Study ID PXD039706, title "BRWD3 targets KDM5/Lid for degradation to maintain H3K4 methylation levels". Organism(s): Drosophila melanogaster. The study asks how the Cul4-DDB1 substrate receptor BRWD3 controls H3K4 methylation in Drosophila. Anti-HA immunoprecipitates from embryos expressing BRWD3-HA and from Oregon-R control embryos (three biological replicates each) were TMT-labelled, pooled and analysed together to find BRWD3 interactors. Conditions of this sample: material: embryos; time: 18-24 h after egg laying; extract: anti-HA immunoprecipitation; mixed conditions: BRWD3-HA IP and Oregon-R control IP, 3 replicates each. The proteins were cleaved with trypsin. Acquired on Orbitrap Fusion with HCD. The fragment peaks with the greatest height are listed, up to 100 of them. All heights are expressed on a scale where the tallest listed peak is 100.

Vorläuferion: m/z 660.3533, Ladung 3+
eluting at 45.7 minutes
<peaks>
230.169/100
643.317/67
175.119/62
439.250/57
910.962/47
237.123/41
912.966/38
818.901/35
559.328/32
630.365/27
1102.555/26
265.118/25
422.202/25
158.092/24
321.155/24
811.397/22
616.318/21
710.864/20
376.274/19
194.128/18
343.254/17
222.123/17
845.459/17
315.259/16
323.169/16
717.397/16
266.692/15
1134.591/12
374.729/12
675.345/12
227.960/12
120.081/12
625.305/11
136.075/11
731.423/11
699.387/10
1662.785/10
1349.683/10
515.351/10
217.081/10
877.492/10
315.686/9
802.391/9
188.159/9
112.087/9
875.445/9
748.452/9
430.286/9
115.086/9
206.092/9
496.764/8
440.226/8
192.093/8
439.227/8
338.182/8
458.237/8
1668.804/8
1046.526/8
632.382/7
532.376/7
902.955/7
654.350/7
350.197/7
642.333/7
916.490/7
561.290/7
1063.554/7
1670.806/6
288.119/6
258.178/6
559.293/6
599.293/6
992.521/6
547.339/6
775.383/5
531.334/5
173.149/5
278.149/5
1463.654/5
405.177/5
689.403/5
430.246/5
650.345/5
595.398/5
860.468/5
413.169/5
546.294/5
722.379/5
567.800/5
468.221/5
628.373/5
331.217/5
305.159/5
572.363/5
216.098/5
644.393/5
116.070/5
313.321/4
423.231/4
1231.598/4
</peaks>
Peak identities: 376.274 -> y1 +K(tmt) | 748.452 -> y4 +LMQ | 374.729 -> y4++ | 877.492 -> y5 +E | 439.250 -> y5++ | 1349.683 -> y9 | 675.345 -> y9++ | 710.864 -> y10++ +A | 775.383 -> y11++ +E | 818.901 -> y12++ +S | 343.254 -> b1 +(tmt)-I | 430.286 -> b2 +S | 559.328 -> b3 +E | 630.365 -> b4 +A | 1102.555 -> b8 | 1231.598 -> b9 +E | 731.423 -> y4-NH3 | 860.468 -> y5-NH3 | 430.246 -> y5-H2O++ | 315.259 -> a1 | 531.334 -> a3 | 654.350 -> prec-H2O+++ | 288.119 -> internal SEA | 230.169 -> cleaved tag
Top hit: (tmt)-ISEAEQQSELMQK(tmt) (0.99)
Modifications: a TMT 6/10/11-plex tag on the N-terminus and a TMT 6/10/11-plex tag on K13 | Formula: C78[13C]8H145N19[15N]2O29S | Precursor error: -3.3 ppm | Share of listed intensity explained: 33% | Backbone bonds with an ion: 7 of 12 | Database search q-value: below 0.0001 | Stretches of unproven order: E5-S8, L10-Q12